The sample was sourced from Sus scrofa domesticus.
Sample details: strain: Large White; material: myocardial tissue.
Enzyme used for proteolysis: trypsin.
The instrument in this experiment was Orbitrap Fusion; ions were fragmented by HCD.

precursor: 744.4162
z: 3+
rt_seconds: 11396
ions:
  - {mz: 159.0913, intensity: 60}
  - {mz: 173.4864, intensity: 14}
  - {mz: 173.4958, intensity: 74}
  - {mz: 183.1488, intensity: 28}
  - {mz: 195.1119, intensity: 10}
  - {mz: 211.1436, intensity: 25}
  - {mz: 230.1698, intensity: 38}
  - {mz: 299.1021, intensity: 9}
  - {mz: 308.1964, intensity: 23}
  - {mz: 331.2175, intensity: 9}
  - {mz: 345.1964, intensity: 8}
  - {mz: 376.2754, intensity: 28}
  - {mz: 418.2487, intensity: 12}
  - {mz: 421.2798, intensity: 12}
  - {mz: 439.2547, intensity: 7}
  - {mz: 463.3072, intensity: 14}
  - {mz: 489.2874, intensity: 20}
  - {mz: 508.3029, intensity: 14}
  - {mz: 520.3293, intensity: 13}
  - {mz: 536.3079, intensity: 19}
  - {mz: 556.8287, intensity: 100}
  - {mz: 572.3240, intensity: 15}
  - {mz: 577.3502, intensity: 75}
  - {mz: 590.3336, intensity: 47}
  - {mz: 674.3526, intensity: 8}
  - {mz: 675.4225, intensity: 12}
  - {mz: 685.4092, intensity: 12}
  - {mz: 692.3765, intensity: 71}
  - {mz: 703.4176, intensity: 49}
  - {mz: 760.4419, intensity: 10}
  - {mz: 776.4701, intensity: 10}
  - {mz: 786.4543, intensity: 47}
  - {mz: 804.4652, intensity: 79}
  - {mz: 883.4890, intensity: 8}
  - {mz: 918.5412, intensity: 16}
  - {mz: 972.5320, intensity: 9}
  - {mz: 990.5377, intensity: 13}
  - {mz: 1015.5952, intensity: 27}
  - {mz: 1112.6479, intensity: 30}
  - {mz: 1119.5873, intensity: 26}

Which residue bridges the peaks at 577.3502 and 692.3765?
The interval measures 115.0263 and matches aspartate (D), residue mass 115.0269.

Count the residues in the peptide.
17 residues long.

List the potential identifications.
- [TMT6plex]-TSATLTWEPPLLDGGSK[TMT6plex] (99%)

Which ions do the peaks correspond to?
159.0913 [imm(W)] | 183.1488 [int PL-CO] | 195.1119 [int PP] | 211.1436 [int PL] | 230.1698 [whole tag] | 308.1964 [int PPL] | 331.2175 [b1+] | 376.2754 [y1+] | 418.2487 [b2+] | 421.2798 [int PPLL] | 439.2547 [int PLLD] | 463.3072 [y2+] | 489.2874 [b3+] | 508.3029 [y8++] | 520.3293 [y3+] | 536.3079 [int PPLLD] | 556.8287 [y9++] | 572.3240 [b4-H2O+] | 577.3502 [y4+] | 590.3336 [b4+] | 675.4225 [a5+] | 685.4092 [b5-H2O+] | 692.3765 [y5+] | 703.4176 [b5+] | 776.4701 [a6+] | 786.4543 [b6-H2O+] | 804.4652 [b6+] | 918.5412 [y7+] | 972.5320 [b7-H2O+] | 990.5377 [b7+] | 1015.5952 [y8+] | 1112.6479 [y9+] | 1119.5873 [b8+]

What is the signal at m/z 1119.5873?
That's b8+ at m/z 1119.5873, in other words the first 8 residues (TSATLTWE), charge 1+.

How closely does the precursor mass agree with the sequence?
The expected m/z is 744.4156, making the error +0.8 ppm.

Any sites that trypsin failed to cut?
No, none.